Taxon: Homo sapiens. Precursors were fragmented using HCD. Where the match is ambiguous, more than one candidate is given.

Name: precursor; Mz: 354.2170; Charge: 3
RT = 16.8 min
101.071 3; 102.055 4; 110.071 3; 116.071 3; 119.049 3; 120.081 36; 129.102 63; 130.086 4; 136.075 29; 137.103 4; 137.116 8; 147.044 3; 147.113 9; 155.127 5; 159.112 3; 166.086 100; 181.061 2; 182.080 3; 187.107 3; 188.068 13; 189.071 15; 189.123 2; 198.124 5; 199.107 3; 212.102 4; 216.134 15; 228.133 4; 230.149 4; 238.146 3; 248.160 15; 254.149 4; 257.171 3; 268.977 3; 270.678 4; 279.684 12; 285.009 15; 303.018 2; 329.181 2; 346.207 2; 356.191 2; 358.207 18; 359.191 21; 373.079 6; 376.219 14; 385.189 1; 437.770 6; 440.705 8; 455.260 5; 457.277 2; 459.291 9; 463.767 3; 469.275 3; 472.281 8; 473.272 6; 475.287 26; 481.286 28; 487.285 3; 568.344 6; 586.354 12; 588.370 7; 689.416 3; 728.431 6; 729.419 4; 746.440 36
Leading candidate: VSKGTLVQTK [0.99]
Theoretical neutral mass: 1059.6288 Da
Error: +0.3 ppm
Intensity explained: 49%
Bonds covered: 9 of 9
Measured neutral mass: 1059.629 Da
Order taken from the database: none
Assigned peaks: y1-H2O (129.102); y7 (746.440); y9++ (481.286); y4 (475.287); y3-NH3 (359.191); y3-H2O (358.207); y2 (248.160); y3 (376.219); b6 (586.354); y1 (147.113); y9-H2O++ (472.281); y5 (588.370); b6-H2O (568.344); b5 (473.272); y8++ (437.770); y7-H2O (728.431); b5-H2O (455.260); y1-NH3 (130.086); y2-H2O (230.149); y7-NH3 (729.419); b5-H2O++ (228.133); y2-NH3++ (116.071); y6 (689.416); y4++ (238.146); a2 (159.112); immonium Q (101.071); b2 (187.107); VQT internal (329.181); y4-H2O (457.277)